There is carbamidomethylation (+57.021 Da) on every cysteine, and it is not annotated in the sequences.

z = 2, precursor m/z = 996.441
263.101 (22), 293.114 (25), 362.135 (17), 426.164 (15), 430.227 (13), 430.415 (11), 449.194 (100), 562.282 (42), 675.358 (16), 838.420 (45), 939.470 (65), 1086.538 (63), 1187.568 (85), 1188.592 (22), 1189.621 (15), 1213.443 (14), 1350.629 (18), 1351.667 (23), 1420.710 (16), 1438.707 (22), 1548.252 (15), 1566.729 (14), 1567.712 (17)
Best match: FDYESYTFTYLLGCGR
P(correct): 99%
Modifications: only the fixed ones
Chemical formula: C92H126N20O28S
Calculated monoisotopic mass: 1990.8771 Da
Bonds covered: 10 of 15
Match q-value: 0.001
From protein: Persulfide dioxygenase ETHE1, mitochondrial (NEMVEDRAFT_v1g184895, A7S2J6)
Protein positions: 11-26
Organism: Nematostella vectensis
Specificity: one end was not made by the enzyme
Order not shown by the fragments: F1-D2, E4-S5, G13-R16
Peak annotations:
449.194: y4
1187.568: y10
939.470: y8
1086.538: y9
838.420: y7
562.282: y5
293.114: YE internal
263.101: b2
1350.629: y11
675.358: y6
426.164: b3
1566.729: y13

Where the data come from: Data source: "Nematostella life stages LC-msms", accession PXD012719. The sample was taken from Nematostella vectensis. enzyme=trypsin. Spectra were acquired by HCD fragmentation; the instrument was Q Exactive.